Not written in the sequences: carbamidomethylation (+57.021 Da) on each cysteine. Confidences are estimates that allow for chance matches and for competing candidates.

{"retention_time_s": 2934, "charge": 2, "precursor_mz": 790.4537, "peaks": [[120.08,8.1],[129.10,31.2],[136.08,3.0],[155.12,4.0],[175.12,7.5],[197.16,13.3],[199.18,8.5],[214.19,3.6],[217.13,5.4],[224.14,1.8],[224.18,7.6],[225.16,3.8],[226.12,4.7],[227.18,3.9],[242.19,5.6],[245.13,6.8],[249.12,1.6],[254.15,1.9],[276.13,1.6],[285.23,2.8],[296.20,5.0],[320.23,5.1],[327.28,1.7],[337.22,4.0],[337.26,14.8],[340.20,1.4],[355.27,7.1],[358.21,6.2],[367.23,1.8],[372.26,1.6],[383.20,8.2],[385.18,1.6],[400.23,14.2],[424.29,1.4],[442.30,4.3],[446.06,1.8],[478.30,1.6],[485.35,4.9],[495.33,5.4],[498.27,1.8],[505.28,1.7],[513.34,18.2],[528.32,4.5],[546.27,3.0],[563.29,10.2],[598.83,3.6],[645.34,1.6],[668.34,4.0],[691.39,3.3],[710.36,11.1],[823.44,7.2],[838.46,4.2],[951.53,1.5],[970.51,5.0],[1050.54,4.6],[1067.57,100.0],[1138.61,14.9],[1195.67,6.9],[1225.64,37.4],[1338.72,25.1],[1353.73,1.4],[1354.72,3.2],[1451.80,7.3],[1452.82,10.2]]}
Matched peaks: 175.12 y(1) +R, 400.23 y(3) +PQ, 563.29 y(4) +Y, 710.36 y(5) +F, 823.44 y(6) +L, 970.51 y(7) +F, 1067.57 y(8) +P, 1138.61 y(9) +A, 1225.64 y(10) +S, 1338.72 y(11) +I, 1451.80 y(12) +L, 242.19 b(2) +KL, 355.27 b(3) +I, 442.30 b(4) +S, 513.34 b(5) +A, 383.20 y(3)-NH3, 546.27 y(4)-NH3, 1050.54 y(8)-NH3, 224.18 b(2)-H2O, 225.16 b(2)-NH3, 337.26 b(3)-H2O, 424.29 b(4)-H2O, 495.33 b(5)-H2O, 214.19 a(2), 327.28 a(3), 485.35 a(5), 199.18 internal LI-CO, 217.13 internal PF-CO, 226.12 internal PQ, 227.18 internal LI, 245.13 internal PF, 358.21 internal PFL, 505.28 internal PFLF, 668.34 internal PFLFY, 120.08 F immonium, 136.08 Y immonium
Proposed peptide: KLISAPFLFYPQR
Confidence in the match: 0.99
Not ruled out: none found
PTMs: none
Elemental formula: C78H118N18O17
Monoisotopic mass: 1578.8922 Da
Explained intensity: 76%
Bond coverage: 11 of 12
Protein: Galectin-12 (LGALS12, Q96DT0)
Neutral mass: 1578.893 Da
Order not shown by the fragments: P11-Q12

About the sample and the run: The sample was taken from Homo sapiens. The protease here was trypsin. The spectra were recorded with HCD fragmentation.